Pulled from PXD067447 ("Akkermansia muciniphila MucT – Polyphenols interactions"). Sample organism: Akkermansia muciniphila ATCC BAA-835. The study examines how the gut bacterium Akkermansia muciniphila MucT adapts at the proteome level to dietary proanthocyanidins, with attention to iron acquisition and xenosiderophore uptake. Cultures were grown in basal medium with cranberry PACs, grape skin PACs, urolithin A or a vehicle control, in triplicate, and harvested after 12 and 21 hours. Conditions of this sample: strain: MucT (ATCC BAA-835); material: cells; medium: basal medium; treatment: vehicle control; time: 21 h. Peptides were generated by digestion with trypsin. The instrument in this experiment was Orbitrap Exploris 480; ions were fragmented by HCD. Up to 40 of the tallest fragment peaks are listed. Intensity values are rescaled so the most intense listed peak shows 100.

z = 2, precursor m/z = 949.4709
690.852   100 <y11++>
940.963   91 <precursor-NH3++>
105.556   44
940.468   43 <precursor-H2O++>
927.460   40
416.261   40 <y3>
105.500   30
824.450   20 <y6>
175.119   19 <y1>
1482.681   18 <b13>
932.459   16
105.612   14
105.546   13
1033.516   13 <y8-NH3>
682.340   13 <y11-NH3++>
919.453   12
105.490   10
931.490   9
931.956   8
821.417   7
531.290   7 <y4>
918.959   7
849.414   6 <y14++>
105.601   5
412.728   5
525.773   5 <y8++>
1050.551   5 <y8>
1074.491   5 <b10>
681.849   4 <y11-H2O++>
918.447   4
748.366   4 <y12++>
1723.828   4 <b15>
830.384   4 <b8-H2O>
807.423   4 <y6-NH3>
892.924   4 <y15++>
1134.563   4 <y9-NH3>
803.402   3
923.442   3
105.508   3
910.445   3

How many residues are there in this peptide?
The peptide has 16 residues.

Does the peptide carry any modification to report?
Negative.

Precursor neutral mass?
The expression (m/z − 1.00728) × 2 evaluates to 1896.927 Da.

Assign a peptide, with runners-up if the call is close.
  LSTTDQTTPEHRDQIR: 99%

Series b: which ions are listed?
b10, b13 and b15.

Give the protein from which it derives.
ATP:guanido phosphotransferase (Amuc_0058, B2ULB5), residues 325 to 340.